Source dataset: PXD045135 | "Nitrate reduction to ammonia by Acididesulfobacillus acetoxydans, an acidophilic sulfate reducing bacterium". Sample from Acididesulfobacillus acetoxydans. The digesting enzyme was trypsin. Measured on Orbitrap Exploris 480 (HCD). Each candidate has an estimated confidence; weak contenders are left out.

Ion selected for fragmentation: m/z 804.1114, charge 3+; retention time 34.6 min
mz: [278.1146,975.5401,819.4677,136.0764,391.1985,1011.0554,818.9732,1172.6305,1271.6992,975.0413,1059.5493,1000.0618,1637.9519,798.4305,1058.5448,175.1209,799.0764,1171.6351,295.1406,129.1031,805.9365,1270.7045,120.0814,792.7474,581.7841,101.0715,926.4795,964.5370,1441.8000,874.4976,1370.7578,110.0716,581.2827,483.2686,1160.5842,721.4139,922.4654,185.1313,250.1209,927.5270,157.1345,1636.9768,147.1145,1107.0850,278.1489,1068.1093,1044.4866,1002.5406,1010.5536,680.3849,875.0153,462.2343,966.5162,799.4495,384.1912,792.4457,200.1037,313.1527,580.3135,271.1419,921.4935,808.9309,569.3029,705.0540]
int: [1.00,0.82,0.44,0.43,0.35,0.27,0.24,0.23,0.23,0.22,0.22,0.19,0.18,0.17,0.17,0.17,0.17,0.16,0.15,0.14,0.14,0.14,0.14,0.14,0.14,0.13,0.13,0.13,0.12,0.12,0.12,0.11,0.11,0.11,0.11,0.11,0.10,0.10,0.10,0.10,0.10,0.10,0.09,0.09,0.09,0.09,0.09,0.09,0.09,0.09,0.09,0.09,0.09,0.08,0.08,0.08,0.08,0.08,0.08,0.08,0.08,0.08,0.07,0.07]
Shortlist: {"YNIAPSQPVAVVIHEAGVNYLR": "90%"}
Modifications: none
Chemical formula: C110H172N30O31
Theoretical neutral mass: 2409.2805 Da
Cleavages seen: 11 of 21
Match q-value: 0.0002
Protein: Abasic site processing protein (DEACI_0893, A0A8S0WWF1)
Protein positions: 30-51
Organism: Acididesulfobacillus acetoxydans
Precursor neutral mass: 2409.312 Da
Order not fixed by the main ion series: Y1-N2, P5-Q7, P8-V11, G17-L21
Fragment assignments:
imm. Q	101.0715
imm. H	110.0716
imm. Y	136.0764
y(1)+	175.1209
a(2)+	250.1209
GVN internal	271.1419
b(2)+	278.1146
PSQ-H2O internal	295.1406
PSQ internal	313.1527
APSQ internal	384.1912
b(3)+	391.1985
b(4)+	462.2343
PSQPVA internal	580.3135
y(6)+	721.4139
y(7)+	792.4457
parent-NH3+++	798.4305
y(15)++	818.9732
y(15)++ M+1	819.4677
y(16)-NH3++	874.4976
y(8)+	921.4935
y(18)-NH3++	966.5162
y(18)++	975.0413
y(19)++	1010.5536
y(9)+	1058.5448
y(10)+	1171.6351
y(10)+ M+1	1172.6305
y(11)+	1270.7045